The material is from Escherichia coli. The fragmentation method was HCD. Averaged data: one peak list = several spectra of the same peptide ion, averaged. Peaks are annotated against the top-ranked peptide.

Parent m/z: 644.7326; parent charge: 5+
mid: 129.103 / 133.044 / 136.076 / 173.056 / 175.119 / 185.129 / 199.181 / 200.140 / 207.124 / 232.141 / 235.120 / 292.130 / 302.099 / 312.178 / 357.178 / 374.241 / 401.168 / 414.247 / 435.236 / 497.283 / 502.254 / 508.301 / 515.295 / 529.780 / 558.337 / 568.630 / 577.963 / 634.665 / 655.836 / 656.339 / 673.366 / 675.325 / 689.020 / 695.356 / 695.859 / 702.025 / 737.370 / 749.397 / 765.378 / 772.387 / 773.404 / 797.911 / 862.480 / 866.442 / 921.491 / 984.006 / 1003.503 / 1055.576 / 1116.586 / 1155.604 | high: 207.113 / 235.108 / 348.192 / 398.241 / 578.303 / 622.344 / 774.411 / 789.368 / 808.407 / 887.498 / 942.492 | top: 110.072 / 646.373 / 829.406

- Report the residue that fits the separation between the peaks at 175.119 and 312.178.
  Here the gap is 137.059, a match for histidine (H) with its residue mass of 137.059.

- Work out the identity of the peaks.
  H immonium at 110.072; C(cam) immonium at 133.044; Y immonium at 136.076; y1+ at 175.119; int LA at 185.129; int AY-CO at 207.113; int PH-CO at 207.124; int AY at 235.108; int PH at 235.120; y2+ at 312.178; b4+ at 414.247; b5-H2O+ at 497.283; b9++ at 502.254; y4+ at 508.301; b5+ at 515.295; y9++ at 529.780; b16+++ at 577.963; y10++ at 578.303; y5+ at 622.344; b18+++ at 634.665; b12++ at 655.836; y18+++ at 656.339; b6+ at 675.325; b19+++ at 689.020; y12++ at 695.356; y12++ iso1 at 695.859; y19+++ at 702.025; y6+ at 737.370; y21+++ at 773.404; b7+ at 789.368; b15++ at 797.911; y7+ at 808.407; b16++ at 866.442; y8+ at 921.491; b18-H2O++ at 942.492; y18++ at 984.006; b9+ at 1003.503; b10+ at 1116.586; y10+ at 1155.604

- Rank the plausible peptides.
  #1 RGSLTC(+57.02)NLTIHGVQGHVAYPHLADNPVHR 99%

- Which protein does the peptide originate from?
  Succinyl-diaminopimelate desuccinylase (dapE, P0AED7), residues 178 to 206.

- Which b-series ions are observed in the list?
  b4, b5, b6, b7, b9, b10, b12, b15, b16, b18 and b19.